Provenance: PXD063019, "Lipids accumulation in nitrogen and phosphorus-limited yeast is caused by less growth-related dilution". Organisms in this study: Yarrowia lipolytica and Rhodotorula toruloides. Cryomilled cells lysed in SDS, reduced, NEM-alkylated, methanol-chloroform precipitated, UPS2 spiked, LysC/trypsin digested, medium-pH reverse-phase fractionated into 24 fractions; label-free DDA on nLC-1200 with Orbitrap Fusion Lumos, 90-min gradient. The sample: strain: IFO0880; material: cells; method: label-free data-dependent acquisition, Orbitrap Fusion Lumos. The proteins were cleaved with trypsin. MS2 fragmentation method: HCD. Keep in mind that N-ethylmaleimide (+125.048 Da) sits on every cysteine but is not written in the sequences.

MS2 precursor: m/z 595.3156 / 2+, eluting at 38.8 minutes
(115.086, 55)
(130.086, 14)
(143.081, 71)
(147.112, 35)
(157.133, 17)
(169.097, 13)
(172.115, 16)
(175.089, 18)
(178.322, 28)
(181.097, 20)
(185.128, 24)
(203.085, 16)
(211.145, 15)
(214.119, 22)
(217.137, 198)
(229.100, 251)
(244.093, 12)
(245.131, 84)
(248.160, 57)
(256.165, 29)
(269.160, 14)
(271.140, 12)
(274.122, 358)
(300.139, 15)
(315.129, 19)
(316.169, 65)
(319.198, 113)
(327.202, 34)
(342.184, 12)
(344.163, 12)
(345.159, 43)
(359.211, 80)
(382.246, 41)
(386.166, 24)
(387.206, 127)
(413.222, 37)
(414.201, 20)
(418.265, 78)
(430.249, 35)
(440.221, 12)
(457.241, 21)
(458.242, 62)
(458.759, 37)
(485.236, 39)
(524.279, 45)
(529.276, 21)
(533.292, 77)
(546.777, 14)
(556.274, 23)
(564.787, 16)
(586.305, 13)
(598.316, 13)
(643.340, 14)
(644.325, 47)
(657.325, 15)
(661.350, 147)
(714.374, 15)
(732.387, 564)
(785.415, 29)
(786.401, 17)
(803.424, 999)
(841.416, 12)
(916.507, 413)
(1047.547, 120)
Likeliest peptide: AAMLAAQDVATK
Certainty: very strong
PTMs: none
Molecular formula: C50H88N14O17S
Precursor mass error: -0.5 ppm
Cleavages seen: 10 of 11
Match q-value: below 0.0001
Cleavage: one end was not made by the enzyme
Residues the ladder does not order: none
Labelled peaks: a2 (115.086) | y1-NH3 (130.086) | b2 (143.081) | y1 (147.112) | int(LA-CO) (157.133) | int(AM-CO) (175.089) | int(LA) (185.128) | int(AM) (203.085) | int(ML-CO) (217.137) | int(QD) (244.093) | int(ML) (245.131) | y2 (248.160) | int(LAA) (256.165) | int(AAQ) (271.140) | b3 (274.122) | int(AQD) (315.129) | int(AML) (316.169) | y3 (319.198) | a4 (359.211) | int(AAQD) (386.166) | b4 (387.206) | y4 (418.265) | a5 (430.249) | b5 (458.242) | y9²⁺ (458.759) | y10²⁺ (524.279) | b6 (529.276) | y5 (533.292) | p-H2O²⁺ (586.305) | y6-H2O (643.340) | y6-NH3 (644.325) | y6 (661.350) | y7-H2O (714.374) | y7 (732.387) | y8-H2O (785.415) | y8-NH3 (786.401) | y8 (803.424) | y9 (916.507) | y10 (1047.547)